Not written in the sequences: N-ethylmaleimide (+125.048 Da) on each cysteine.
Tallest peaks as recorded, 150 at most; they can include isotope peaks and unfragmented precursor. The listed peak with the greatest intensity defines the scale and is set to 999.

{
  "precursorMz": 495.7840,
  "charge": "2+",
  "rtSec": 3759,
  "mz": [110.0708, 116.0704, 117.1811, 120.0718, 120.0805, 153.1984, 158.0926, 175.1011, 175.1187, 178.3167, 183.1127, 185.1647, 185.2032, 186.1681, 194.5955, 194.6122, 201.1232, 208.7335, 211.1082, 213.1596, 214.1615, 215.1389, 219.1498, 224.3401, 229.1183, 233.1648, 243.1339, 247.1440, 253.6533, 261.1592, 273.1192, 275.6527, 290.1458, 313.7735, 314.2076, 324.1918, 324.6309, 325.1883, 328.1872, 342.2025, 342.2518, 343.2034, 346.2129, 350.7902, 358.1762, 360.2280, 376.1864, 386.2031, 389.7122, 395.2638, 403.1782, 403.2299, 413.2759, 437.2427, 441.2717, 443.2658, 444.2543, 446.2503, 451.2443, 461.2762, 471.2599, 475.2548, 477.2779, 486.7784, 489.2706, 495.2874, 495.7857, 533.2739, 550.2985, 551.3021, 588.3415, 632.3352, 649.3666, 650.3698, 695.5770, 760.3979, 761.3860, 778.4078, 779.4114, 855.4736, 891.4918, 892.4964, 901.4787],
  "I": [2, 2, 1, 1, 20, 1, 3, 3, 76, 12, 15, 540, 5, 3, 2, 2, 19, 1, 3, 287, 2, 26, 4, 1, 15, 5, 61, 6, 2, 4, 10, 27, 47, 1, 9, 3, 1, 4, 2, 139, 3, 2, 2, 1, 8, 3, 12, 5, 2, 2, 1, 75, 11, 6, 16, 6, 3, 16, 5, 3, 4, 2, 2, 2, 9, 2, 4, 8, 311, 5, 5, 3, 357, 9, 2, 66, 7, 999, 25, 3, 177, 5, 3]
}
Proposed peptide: VLEVFIDR - firm, 99%
Monoisotopic mass: 989.5546 Da
Precursor error: -1.1 ppm
Backbone bonds with an ion: 7 of 7
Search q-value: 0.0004
Peak annotations: 175.1187: y1 | 290.1458: y2 | 403.2299: y3 | 550.2985: y4 | 275.6527: y4^2 | 649.3666: y5 | 325.1883: y5^2 | 778.4078: y6 | 389.7122: y6^2 | 891.4918: y7 | 446.2503: y7^2 | 213.1596: b2 | 342.2025: b3 | 441.2717: b4 | 588.3415: b5 | 158.0926: y1-NH3 | 273.1192: y2-NH3 | 386.2031: y3-NH3 | 533.2739: y4-NH3 | 632.3352: y5-NH3 | 760.3979: y6-H2O | 761.3860: y6-NH3 | 437.2427: y7-H2O^2 | 324.1918: b3-H2O | 185.1647: a2 | 314.2076: a3 | 413.2759: a4 | 486.7784: parent-H2O^2 | 495.7857: parent^2 | 201.1232: internal-EV-CO | 211.1082: internal-EV-H2O | 215.1389: internal-LE-CO | 219.1498: internal-VF-CO | 229.1183: internal-EV | 233.1648: internal-FI-CO | 243.1339: internal-LE | 247.1440: internal-VF | 261.1592: internal-FI | 358.1762: internal-EVF-H2O | 360.2280: internal-VFI | 376.1864: internal-EVF | 475.2548: internal-VFID | 489.2706: internal-LEVF | 120.0805: immonium F | 186.1681: a2 M+1 | 214.1615: b2 M+1 | 343.2034: b3 M+1 | 551.3021: y4 M+1 | 650.3698: y5 M+1 | 779.4114: y6 M+1 | 892.4964: y7 M+1

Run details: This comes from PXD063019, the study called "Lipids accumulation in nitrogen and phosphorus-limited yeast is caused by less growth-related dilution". Species in the dataset: Yarrowia lipolytica and Rhodotorula toruloides. Sample details: strain: IFO0880; material: cells; method: label-free data-dependent acquisition, Orbitrap Fusion Lumos. Protein digestion was performed with trypsin. Fragmentation type: HCD.